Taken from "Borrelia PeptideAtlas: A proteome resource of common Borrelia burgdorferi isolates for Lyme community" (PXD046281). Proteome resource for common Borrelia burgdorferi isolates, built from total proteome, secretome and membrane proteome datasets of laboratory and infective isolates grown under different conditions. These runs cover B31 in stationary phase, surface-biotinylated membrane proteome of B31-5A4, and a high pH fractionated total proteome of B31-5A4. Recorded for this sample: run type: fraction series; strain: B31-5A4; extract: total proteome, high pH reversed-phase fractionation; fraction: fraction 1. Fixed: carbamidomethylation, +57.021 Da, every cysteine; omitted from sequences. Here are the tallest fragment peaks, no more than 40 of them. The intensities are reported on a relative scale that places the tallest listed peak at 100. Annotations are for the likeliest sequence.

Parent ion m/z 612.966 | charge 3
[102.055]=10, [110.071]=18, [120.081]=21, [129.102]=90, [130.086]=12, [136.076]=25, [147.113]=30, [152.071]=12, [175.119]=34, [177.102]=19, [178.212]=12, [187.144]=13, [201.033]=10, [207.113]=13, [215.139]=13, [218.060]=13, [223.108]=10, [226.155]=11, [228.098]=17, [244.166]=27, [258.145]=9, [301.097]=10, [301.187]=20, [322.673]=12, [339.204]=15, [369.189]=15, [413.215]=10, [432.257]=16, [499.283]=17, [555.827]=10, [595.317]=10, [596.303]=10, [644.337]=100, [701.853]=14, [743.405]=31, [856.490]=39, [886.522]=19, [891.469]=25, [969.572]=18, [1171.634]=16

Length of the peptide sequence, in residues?
Residue count: 16.

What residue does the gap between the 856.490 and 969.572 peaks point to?
It works out to 113.082, which fits leucine or isoleucine (L/I) (residue mass 113.084).

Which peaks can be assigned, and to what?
{"102.06": "imm. E", "175.12": "y1", "218.06": "b2", "301.10": "b3-H2O", "322.67": "y5 2+", "432.26": "y3", "644.34": "y5", "743.41": "y6", "856.49": "y7", "969.57": "y8", "1171.63": "y10"}

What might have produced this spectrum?
* GCTISM(ox)SDIIVPDEKR (confident)

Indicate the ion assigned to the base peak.
m/z 644.337 = y5; the last 5 residues (PDEKR), charge 1+.